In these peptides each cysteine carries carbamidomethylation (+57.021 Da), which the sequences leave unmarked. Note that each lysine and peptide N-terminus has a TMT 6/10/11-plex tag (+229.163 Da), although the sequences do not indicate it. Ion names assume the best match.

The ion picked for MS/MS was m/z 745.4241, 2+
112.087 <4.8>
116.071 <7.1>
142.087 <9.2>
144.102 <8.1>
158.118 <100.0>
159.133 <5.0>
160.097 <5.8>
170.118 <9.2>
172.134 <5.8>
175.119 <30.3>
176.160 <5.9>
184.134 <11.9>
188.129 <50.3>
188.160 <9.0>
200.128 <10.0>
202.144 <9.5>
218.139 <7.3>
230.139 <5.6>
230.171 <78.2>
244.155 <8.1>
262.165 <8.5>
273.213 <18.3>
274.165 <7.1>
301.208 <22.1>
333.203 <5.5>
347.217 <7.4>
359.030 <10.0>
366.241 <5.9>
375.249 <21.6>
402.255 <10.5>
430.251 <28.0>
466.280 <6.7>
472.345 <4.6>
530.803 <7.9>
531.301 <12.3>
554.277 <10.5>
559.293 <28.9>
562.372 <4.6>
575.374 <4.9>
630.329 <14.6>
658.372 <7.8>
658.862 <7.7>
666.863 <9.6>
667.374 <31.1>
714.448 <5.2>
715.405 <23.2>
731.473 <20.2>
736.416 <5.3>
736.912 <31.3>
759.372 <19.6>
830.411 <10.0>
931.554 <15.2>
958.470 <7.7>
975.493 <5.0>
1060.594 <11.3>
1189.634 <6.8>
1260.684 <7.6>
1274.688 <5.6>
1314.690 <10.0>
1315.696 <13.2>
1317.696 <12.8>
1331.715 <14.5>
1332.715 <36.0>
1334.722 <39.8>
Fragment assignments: 112.087 imm R-NH3, 175.119 y1, 230.171 tag ion, 273.213 a1, 301.208 b1, 366.241 y4^2+, 402.255 a2, 430.251 b2, 466.280 y6^2+, 530.803 y7^2+, 531.301 a3, 559.293 b3, 630.329 b4, 658.372 b8^2+, 714.448 y4-NH3, 731.473 y4, 736.416 prec-H2O^2+, 736.912 prec-NH3^2+, 759.372 b5, 830.411 b6, 931.554 y6, 958.470 b7, 1060.594 y7, 1189.634 y8
Best candidate: AEEAEAQKR
Certainty: 0.99
PTMs: only the fixed ones
Elemental formula: C57[13C]8H110N16[15N]2O21
Calculated mass: 1488.8302 Da
Precursor mass error: +2.3 ppm
Intensity explained: 42%
Cleavages seen: 8 of 8
Protein: Plectin (Plec, Q9QXS1)
Location: 1627-1635

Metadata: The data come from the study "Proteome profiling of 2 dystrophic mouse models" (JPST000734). The material is from Mus musculus. Sample details: strain: C57BL/6 background; material: tibialis anterior muscle; health: mixed: healthy and Duchenne muscular dystrophy models; time: 80 weeks of age; multiplexed genotypes: wild type, mdx, mdx52 (3 mice each); fraction: IEF fraction 67. Digest: trypsin. Tandem mass spectra were obtained on Q Exactive by means of HCD fragmentation.